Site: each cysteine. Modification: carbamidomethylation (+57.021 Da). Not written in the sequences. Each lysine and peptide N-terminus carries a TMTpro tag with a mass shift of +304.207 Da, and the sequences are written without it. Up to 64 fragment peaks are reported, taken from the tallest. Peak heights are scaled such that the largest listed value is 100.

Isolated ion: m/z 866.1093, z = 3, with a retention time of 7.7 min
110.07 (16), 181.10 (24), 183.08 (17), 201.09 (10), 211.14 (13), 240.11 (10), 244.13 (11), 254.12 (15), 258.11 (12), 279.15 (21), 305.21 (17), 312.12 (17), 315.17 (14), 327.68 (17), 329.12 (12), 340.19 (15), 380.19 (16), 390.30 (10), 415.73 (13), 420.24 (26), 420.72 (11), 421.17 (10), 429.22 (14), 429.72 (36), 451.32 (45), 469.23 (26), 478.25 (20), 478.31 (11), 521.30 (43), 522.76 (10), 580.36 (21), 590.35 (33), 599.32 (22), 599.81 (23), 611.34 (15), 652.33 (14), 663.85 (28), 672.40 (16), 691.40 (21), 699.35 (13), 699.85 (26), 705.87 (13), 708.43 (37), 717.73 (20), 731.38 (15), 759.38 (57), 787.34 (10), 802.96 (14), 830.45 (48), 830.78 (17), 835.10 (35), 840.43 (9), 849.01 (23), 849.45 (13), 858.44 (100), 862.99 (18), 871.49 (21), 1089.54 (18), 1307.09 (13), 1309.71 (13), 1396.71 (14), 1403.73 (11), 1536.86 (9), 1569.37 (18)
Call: DHAMVPLEEAAQEYQEK (confident)
Chemical formula: C101[13C]14H180N24[15N]4O37S; Precursor mass error: -2.9 ppm; Backbone bonds with an ion: 12 of 16; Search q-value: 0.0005; Source protein: E3 ubiquitin-protein ligase TRIM21 (TRIM21, P19474); Taxon: Homo sapiens; Observed mass: 2595.306 Da
Assigned peaks: immonium H = 110.07, b2++ = 279.15, tag ion = 305.21, int(PLE) = 340.19, b4++ = 380.19, b1 = 420.24, b5-H2O++ = 420.72, int(QEY) = 421.17, b5++ = 429.72, y1 = 451.32, int(PLEE) = 469.23, b6++ = 478.25, y2 = 580.36, b8++ = 599.32, b9++ = 663.85, y3-NH3 = 691.40, b10++ = 699.35, y3 = 708.43, a4 = 731.38, b4 = 759.38, a5 = 830.45, b5-H2O = 840.43, b5 = 858.44, y4 = 871.49

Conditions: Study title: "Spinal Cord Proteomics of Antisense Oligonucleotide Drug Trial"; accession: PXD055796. Origin (species): Homo sapiens. The sample: run type: fraction series; material: spinal cord tissue; extract: high-pH reversed-phase peptide fraction; fraction: 49. Digestion enzyme: trypsin. Spectra were acquired by HCD fragmentation; the instrument was Orbitrap Astral.